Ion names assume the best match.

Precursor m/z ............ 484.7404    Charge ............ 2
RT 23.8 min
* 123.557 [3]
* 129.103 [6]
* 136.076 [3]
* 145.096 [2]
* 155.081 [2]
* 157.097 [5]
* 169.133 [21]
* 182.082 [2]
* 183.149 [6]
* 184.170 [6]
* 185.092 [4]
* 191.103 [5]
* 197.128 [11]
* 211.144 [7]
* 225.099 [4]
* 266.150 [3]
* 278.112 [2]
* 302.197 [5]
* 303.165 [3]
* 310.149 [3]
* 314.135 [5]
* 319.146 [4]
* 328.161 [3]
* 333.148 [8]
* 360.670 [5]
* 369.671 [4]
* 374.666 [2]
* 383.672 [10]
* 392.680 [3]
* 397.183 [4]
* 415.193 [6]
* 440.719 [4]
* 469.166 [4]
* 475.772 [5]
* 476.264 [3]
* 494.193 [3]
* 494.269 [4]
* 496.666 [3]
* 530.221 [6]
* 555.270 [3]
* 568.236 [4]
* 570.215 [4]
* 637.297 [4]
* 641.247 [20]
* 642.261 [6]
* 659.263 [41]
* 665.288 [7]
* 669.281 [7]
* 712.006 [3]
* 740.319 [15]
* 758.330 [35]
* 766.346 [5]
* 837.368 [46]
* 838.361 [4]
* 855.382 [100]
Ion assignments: 191.10 (y2+ +TA), 328.16 (y3+ +H), 415.19 (y4+ +S), 530.22 (y5+ +D), 659.26 (y6+ +E), 758.33 (y7+ +V), 855.38 (y8+ +P), 211.14 (b2+ +IP), 310.15 (y3-H2O+), 397.18 (y4-H2O+), 641.25 (y6-H2O+), 740.32 (y7-H2O+), 837.37 (y8-H2O+), 183.15 (a2+), 169.13 (int(PV-CO)), 197.13 (int(PV)), 225.10 (int(SH)), 469.17 (int(EDSH)), 665.29 (int(PVEDSH))
Call: IPVEDSHTA
Est. probability: 99%
Modified residues: none | Chemical formula: C41H65N11O16 | Calculated monoisotopic mass: 967.4611 Da | Precursor error: +5.3 ppm | Bond coverage: 7 of 8 | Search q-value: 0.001 | Protein: Dual specificity protein phosphatase 5 (DUSP5, Q16690) | Location: 228-236 | Organism: Homo sapiens | Measured neutral mass: 967.466 Da | Order taken from the database: T8-A9

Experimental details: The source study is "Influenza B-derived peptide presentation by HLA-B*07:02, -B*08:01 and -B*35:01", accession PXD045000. The sample was sourced from Homo sapiens. Experimental condition: strain: C1R.B*35:01; material: B-lymphoblastoid cells; genotype: transfected with HLA-B*35:01; treatment: uninfected; extract: HLA class I peptides immunopurified with W6/32 antibody; fraction: pool 6. No protease was added before measurement. Spectra were acquired on Q Exactive.